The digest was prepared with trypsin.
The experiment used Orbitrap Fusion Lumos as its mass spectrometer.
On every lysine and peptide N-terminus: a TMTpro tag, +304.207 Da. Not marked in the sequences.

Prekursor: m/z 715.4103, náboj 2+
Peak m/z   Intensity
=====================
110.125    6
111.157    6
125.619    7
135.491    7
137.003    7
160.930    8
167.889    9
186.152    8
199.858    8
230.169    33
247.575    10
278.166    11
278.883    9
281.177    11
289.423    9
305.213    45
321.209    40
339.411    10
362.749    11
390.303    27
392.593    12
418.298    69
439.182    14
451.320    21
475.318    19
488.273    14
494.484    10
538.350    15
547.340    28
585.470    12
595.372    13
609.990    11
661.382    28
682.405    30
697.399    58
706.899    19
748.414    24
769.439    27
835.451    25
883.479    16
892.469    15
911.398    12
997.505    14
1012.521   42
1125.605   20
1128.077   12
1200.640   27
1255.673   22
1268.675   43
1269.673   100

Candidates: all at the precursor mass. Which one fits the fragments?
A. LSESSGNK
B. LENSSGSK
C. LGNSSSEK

B, which is LENSSGSK. The b and y ion matches total 3 for A, 13 for B and 4 for C.

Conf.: very high, 99%
Identified fragments: whole tag (305.21) | a1 (390.30) | b1 (418.30) | y1 (451.32) | y2 (538.35) | b2 (547.34) | y3 (595.37) | b3 (661.38) | y4 (682.41) | parent-NH3^2+ (706.90) | b4 (748.41) | y5 (769.44) | b5 (835.45) | y6 (883.48) | b6 (892.47) | y7 (1012.52)